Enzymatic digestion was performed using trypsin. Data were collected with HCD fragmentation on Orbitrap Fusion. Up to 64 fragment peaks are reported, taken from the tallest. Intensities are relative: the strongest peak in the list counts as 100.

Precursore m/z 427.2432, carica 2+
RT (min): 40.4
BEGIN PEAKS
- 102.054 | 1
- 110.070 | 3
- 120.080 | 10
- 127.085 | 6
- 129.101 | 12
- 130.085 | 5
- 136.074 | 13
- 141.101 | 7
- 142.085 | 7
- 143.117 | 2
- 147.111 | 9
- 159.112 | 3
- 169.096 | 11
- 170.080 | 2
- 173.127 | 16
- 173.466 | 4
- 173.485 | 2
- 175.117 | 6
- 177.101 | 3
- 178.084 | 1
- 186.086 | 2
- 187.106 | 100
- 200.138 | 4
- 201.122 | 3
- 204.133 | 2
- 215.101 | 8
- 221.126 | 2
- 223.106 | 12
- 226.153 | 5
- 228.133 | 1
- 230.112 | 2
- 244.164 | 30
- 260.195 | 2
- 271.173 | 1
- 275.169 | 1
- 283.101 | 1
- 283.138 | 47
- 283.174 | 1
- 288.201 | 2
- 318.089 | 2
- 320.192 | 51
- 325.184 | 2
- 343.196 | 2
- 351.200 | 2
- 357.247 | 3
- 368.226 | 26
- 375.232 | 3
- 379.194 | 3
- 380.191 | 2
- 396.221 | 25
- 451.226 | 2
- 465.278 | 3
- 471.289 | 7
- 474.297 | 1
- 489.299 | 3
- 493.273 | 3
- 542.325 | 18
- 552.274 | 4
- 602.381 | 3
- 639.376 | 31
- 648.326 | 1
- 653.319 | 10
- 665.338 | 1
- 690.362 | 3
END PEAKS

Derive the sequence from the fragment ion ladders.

A neutral mass of 852.472 Da follows from the precursor at m/z 427.2432 with charge 2+.

Reading from the C-terminal end, the y series starts at water plus a proton (19.018):
y1 147.111: +128.093 = K
y2 244.164: +97.053 = P
y3 357.247: +113.083 = L/I
y4 471.289: +114.042 = N
y5 542.325: +71.036 = A
y6 639.376: +97.051 = P
The whole peptide (MH+) lies 214.10 above the last y ion, matching a gap (could be D + V, in either order)

Partial sequence: (214.10 Da)PANLPK. Read L as L or I.

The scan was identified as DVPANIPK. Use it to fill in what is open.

- DV: calculated 214.095, observed 214.10
Total: 852.471 Da calculated, 852.472 Da from the precursor.

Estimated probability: 99%
What each peak is: 129.101: y(1)-H2O+, 130.085: y(1)-NH3+, 141.101: internal PA-CO, 147.111: y(1)+, 169.096: internal PA, 186.086: internal AN, 187.106: a(2)+, 200.138: internal NI-CO, 215.101: b(2)+, 226.153: y(2)-H2O+, 228.133: internal NI, 244.164: y(2)+, 283.138: internal PAN, 320.192: y(6)++, 325.184: internal NIP, 357.247: y(3)+, 396.221: internal PANI, 471.289: y(4)+, 493.273: internal PANIP, 542.325: y(5)+, 639.376: y(6)+